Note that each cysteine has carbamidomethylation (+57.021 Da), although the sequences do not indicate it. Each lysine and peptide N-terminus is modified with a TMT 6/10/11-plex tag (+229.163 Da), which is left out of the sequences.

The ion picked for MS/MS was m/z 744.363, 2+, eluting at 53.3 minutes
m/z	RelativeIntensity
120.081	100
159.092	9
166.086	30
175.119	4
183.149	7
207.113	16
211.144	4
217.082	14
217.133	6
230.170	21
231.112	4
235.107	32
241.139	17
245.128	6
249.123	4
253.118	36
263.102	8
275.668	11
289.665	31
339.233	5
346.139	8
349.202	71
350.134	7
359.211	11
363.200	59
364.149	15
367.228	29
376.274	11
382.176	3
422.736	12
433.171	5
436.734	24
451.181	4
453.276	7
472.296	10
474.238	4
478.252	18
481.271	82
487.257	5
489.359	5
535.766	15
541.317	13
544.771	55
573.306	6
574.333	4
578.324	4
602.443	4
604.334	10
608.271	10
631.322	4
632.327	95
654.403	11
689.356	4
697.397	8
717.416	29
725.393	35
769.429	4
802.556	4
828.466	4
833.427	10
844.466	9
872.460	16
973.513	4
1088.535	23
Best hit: HNPFFTDFSF
Certainty: 0.99
Other contenders: none close
Backbone bonds with an ion: 9 of 9
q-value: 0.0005
Neutral mass: 1486.711 Da
Order taken from the database: none
Fragment annotation:
120.081,imm. F
166.086,y1
217.082,int TD
217.133,int PF-28
230.170,whole tag
231.112,int FT-18
235.107,y2-18
245.128,int PF
249.123,int FT
253.118,y2
263.102,int DF
339.233,a1
346.139,int FTD-18
350.134,int DFS
364.149,int FTD
367.228,b1
382.176,y3-18
436.734,b5^2
451.181,int TDFS
453.276,a2
478.252,b6-18^2
481.271,b2
487.257,b6^2
535.766,b7-18^2
544.771,b7^2
578.324,b3
608.271,int PFFTD
697.397,a4
725.393,b4
844.466,a5
872.460,b5
973.513,b6
1088.535,b7

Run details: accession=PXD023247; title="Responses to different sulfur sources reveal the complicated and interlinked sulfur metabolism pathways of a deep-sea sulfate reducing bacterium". Source organism: Oceanidesulfovibrio marinus. Sample conditions: run type: fraction series; strain: CS1; material: cells. Proteolysis: trypsin. Run on Q Exactive Plus, fragmented with HCD.